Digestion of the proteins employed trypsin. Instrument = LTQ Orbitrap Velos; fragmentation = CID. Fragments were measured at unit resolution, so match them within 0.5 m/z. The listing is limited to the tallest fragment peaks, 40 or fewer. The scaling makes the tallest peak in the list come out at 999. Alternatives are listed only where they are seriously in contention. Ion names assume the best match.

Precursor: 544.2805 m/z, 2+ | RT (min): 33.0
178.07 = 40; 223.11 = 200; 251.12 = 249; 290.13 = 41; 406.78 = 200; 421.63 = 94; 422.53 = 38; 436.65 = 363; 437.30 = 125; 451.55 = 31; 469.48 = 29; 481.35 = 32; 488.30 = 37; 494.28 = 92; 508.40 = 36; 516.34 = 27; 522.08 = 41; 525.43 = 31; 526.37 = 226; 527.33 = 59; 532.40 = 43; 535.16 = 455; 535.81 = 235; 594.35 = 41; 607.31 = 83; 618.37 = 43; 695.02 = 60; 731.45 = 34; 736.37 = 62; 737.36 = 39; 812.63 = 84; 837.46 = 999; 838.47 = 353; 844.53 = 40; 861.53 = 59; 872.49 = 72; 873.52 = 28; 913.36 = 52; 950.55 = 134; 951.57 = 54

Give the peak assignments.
[(290.13, "y2 +DR"), (437.30, "y3 +F"), (494.28, "y4 +G"), (607.31, "y5 +L"), (736.37, "y6 +E"), (837.46, "y7 +T"), (950.55, "y8 +I"), (251.12, "b2 +HI"), (481.35, "b4 +TE"), (594.35, "b5 +L"), (913.36, "b8 +GFD"), (223.11, "a2"), (535.16, "p-H2O^2"), (737.36, "y6 isotope"), (838.47, "y7 isotope"), (951.57, "y8 isotope")]

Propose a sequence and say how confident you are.
  HITELGFDR (99%)

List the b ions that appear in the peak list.
b2, b4, b5 and b8.

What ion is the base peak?
Peak m/z 837.46 -> y7: the last 7 residues (TELGFDR), charge 1+.